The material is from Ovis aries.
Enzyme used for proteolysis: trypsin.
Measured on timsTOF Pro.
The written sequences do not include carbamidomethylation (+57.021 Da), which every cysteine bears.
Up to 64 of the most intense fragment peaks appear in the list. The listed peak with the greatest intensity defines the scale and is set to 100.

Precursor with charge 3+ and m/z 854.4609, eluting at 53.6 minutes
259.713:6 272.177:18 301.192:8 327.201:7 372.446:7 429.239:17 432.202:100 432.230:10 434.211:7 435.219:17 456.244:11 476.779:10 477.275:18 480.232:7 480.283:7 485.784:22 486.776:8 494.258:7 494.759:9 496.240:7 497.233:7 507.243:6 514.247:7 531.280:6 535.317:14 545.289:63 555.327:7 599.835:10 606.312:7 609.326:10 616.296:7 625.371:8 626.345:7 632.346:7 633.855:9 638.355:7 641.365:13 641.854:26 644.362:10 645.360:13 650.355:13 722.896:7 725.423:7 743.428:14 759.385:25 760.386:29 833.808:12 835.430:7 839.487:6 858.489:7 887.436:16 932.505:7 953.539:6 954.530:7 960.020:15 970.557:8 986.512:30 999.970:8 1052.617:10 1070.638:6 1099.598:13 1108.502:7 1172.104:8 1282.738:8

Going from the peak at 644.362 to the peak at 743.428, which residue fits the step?
Measured gap 99.066 versus residue mass 99.068: a match to valine (V).

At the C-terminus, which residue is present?
Arginine, i.e. R.

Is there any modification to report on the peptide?
Nope.

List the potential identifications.
QTVTTLVNLVETYLVQDVLCPR (0.99)

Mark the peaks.
y2 = 272.177, a3 = 301.192, int(LVN) = 327.201, y3 = 432.202, y7-H2O 2+ = 435.219, int(NLVE) = 456.244, int(TYLV) = 477.275, int(ETYL) = 507.243, b5-NH3 = 514.247, b5 = 531.280, y4 = 545.289, b6-H2O = 626.345, b6 = 644.362, b7-H2O = 725.423, b7 = 743.428, y6 = 759.385, y7 = 887.436, b9-NH3 = 953.539, b9 = 970.557, y8 = 986.512, y9 = 1099.598

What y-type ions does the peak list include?
y2, y3, y4, y6, y7, y8 and y9.

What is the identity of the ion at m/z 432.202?
m/z 432.202 corresponds to y3, i.e. the last 3 residues (CPR), charge 1+.

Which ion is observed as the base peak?
It is y3 at m/z 432.202: the last 3 residues (CPR), charge 1+.

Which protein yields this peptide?
Uncharacterized protein (LOC114117619, A0AC11D390), residues 278 to 299.